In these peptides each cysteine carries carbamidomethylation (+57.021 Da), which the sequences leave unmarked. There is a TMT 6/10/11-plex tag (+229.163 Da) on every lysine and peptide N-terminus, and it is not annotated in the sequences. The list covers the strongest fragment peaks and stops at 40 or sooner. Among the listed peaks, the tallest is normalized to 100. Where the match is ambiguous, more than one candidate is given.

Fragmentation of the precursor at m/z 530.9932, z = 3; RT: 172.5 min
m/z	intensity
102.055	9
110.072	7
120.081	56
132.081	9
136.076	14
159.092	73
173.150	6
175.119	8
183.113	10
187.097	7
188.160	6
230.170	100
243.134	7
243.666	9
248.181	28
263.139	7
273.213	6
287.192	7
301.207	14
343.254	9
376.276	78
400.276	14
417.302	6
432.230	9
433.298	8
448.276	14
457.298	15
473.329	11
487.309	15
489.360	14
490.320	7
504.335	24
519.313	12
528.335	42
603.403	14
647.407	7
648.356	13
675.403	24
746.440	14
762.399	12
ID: GIQFALEVQK, 0.99
Calculated mass: 1589.9547 Da
Precursor error: +1.9 ppm
Cleavages seen: 8 of 9
Species: Emiliania huxleyi
Measured neutral mass: 1589.958 Da
Order taken from the database: L6-E7
Fragment ions:
230.170 → whole tag
376.276 → y1
120.081 → imm(F)
528.335 → b3
504.335 → y2
675.403 → b4
487.309 → y2-NH3
400.276 → b2
603.403 → y3
746.440 → b5
102.055 → imm(E)
647.407 → a4
287.192 → b1

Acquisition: Organism of origin: Emiliania huxleyi. Proteolysis: trypsin. Measured on Q Exactive HF (HCD).